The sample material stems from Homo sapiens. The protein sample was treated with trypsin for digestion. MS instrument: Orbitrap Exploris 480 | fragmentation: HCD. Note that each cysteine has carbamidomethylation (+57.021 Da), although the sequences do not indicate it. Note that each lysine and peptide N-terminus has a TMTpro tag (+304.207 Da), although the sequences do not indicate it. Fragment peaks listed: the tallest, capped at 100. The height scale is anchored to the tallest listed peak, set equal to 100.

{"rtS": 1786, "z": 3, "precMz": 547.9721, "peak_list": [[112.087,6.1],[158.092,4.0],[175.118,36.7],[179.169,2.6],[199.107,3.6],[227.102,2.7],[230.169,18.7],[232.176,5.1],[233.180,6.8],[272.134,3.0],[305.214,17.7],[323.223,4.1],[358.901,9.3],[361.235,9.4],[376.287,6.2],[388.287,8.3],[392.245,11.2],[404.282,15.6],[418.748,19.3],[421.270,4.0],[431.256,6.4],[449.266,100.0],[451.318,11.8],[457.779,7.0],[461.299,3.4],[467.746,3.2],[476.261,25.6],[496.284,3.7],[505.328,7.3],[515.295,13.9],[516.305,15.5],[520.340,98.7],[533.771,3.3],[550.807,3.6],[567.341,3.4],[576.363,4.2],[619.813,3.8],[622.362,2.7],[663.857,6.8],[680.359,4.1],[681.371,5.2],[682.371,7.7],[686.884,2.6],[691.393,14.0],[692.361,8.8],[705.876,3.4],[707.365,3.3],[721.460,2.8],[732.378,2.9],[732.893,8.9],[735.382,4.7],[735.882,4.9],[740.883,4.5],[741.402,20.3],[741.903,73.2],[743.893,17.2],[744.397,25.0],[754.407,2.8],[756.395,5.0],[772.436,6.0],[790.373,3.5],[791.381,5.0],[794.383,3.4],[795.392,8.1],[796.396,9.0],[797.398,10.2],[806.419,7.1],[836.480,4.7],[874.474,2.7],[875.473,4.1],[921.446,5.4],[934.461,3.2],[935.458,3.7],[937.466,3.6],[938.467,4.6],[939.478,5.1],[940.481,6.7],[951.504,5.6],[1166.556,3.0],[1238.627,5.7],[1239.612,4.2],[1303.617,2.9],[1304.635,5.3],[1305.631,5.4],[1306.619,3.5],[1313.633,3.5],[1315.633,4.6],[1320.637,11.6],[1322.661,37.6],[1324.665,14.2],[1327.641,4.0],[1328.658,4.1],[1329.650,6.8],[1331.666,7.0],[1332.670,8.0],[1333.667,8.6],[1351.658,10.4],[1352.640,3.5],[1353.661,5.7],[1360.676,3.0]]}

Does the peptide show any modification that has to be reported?
Yes, it is modified: deamidation on N4 and deamidation on N5.

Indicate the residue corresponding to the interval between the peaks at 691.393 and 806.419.
Spacing 115.026 -> asparagine (N) with deamidation, residue mass 115.027.

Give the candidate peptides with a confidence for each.
VTAN[Deamidated]N[Deamidated]DKNR 0.99

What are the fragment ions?
y1 (175.118); y3 (721.460); y3^2+ (361.235); y4^2+ (418.748); y5^2+ (476.261); y6^2+ (533.771); y8 (1238.627); y8^2+ (619.813); b1 (404.282); b2 (505.328); b3 (576.363); b4 (691.393); b5 (806.419); b6 (921.446); y1-17 (158.092); y2-17 (272.134); y5-17^2+ (467.746); a1 (376.287); imm(R-17) (112.087); cleaved tag (305.214)

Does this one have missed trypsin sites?
Missed cleavages: 1; C-terminal to K7.

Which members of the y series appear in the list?
y1, y3, y4, y5, y6 and y8.

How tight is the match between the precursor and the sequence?
Calc. m/z 547.9732, error -2.1 ppm.